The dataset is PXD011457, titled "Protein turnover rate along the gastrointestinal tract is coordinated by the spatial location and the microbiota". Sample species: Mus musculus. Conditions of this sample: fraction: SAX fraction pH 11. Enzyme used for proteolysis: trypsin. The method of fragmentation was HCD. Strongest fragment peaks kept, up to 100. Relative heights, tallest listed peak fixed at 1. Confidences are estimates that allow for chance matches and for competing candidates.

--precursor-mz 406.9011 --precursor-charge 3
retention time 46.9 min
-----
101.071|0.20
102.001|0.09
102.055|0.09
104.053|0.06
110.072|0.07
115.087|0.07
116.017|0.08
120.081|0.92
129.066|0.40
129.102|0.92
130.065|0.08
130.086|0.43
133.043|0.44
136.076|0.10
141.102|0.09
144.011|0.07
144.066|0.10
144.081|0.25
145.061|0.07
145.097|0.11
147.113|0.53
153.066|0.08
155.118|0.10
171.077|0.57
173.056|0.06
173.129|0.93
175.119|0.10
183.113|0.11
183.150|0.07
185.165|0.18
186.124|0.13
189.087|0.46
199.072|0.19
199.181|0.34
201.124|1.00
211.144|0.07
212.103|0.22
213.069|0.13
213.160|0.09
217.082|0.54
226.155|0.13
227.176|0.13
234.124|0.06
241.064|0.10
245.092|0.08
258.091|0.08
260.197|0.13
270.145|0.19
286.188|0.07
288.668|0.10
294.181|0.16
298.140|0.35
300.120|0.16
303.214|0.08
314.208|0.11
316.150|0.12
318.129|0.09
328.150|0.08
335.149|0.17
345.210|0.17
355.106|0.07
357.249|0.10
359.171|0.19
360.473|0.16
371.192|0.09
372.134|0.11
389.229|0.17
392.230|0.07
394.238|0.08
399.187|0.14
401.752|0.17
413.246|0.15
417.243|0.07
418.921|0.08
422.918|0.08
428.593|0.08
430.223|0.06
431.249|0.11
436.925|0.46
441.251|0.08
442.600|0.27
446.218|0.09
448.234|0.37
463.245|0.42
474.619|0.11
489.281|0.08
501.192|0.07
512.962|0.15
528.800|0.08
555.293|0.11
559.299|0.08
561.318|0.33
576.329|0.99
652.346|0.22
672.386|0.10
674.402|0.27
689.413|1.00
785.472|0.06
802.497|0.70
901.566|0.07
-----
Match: TDTVIILC(+57.02)RK
Confidence: near certain
Chemical formula: C52H95N15O16S
Matched intensity: 41%
Bonds covered: 8 of 9
From protein: Calcyclin-binding protein (Cacybp, Q9CXW3)
Location: 148-157
Organism: Mus musculus
Neutral mass: 1217.681 Da
Residues the ladder does not order: T1-D2
Fragment matches: {"689.413": "y5", "576.329": "y4", "129.102": "y1-18", "802.497": "y6", "217.082": "b2", "147.113": "y1", "189.087": "a2", "133.043": "imm C(cam)", "130.086": "y1-17", "463.245": "y3", "298.140": "internal DTV-18", "199.072": "b2-18", "345.210": "y5^2", "401.752": "y6^2", "300.120": "b3-18", "399.187": "b4-18", "316.150": "internal DTV", "314.208": "internal TVI", "288.668": "y4^2", "672.386": "y5-17", "446.218": "y3-17", "318.129": "b3", "559.299": "y4-17", "303.214": "y2", "286.188": "y2-17", "901.566": "y7", "430.223": "internal LC(+57.02)R", "785.472": "y6-17"}